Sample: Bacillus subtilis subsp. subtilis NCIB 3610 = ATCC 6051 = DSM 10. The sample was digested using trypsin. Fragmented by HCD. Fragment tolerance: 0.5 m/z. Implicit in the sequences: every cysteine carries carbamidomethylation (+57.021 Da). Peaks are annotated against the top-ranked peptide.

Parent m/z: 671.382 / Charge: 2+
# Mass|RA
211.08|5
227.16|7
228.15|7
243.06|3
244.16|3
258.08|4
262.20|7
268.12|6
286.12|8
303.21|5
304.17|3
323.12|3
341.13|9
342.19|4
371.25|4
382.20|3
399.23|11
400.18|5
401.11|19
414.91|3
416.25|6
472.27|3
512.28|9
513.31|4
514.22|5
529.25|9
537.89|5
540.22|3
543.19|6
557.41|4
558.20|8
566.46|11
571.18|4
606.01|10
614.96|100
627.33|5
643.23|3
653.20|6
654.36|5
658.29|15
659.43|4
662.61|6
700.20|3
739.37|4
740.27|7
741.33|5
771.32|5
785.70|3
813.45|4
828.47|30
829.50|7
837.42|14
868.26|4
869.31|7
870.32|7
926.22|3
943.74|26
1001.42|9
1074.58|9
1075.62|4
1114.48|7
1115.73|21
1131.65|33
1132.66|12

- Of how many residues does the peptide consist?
  Number of residues: 12.

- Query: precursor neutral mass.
  1340.749 Da, from (m/z − 1.00728) × 2.

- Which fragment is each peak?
  m/z 303.21: y2
m/z 416.25: y3
m/z 658.29: y5
m/z 828.47: y7
m/z 943.74: y8
m/z 472.27: y8++
m/z 1074.58: y9
m/z 537.89: y9++
m/z 1131.65: y10
m/z 566.46: y10++
m/z 614.96: y11++
m/z 211.08: b2
m/z 268.12: b3
m/z 399.23: b4
m/z 514.22: b5
m/z 571.18: b6
m/z 813.45: b8
m/z 286.12: y2-NH3
m/z 512.28: y4-NH3
m/z 1114.48: y10-NH3
m/z 606.01: y11-H2O++
m/z 371.25: a4
m/z 659.43: y5 isotope
m/z 829.50: y7 isotope
m/z 1075.62: y9 isotope
m/z 1132.66: y10 isotope

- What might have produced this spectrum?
  1) IPGMDGIEILKR (almost certain)

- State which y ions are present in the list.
  y2, y3, y5, y7, y8, y9, y10 and y11.

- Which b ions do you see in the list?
  b2, b3, b4, b5, b6 and b8.